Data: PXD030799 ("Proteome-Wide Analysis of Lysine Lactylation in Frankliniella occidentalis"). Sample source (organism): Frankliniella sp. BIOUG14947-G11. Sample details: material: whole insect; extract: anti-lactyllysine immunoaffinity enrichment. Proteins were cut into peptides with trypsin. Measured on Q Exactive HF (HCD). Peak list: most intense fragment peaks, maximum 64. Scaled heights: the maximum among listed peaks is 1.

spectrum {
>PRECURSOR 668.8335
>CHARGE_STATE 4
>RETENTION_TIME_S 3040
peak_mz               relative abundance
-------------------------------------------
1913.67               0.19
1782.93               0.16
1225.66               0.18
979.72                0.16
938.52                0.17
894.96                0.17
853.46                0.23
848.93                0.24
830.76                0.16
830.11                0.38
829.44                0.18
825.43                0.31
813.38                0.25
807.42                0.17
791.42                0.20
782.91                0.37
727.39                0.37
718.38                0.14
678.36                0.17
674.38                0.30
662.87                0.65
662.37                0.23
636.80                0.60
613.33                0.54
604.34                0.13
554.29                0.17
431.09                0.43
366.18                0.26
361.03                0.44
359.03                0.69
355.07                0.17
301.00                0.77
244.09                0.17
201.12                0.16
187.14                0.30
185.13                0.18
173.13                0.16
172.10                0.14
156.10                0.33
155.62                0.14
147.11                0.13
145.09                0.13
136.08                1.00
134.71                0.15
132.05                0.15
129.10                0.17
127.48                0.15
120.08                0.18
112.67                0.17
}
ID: VEHVFSNYDQEVSSILFHHK[Lactyl]GK
Probability: 85%
Lower-ranked matches: none of these 15%
Modified residues: lactylation on K20
Formula: C121H178N32O37
Calculated mass: 2671.3031 Da
Share of listed intensity explained: 42%
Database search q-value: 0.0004
Protein: F-box only protein 44 isoform X1 (LOC113212995, A0A6J1T264)
Observed mass: 2671.305 Da
Residues whose order the peaks leave open: V1-H3, V4-N7, S13-I15, H18-G21
Fragment matches: 120.08 is Imm-F, 129.10 is y1-H2O, 136.08 is Imm-Y, 147.11 is y1, 201.12 is a2, 244.09 is internal-DQ, 366.18 is b3, 613.33 is y10++, 662.87 is y11++, 678.36 is y5, 718.38 is y12-H2O++, 727.39 is y12++, 782.91 is y13-NH3++, 791.42 is y13++, 813.38 is b7, 825.43 is y6, 848.93 is y14++, 938.52 is y7, 1225.66 is y10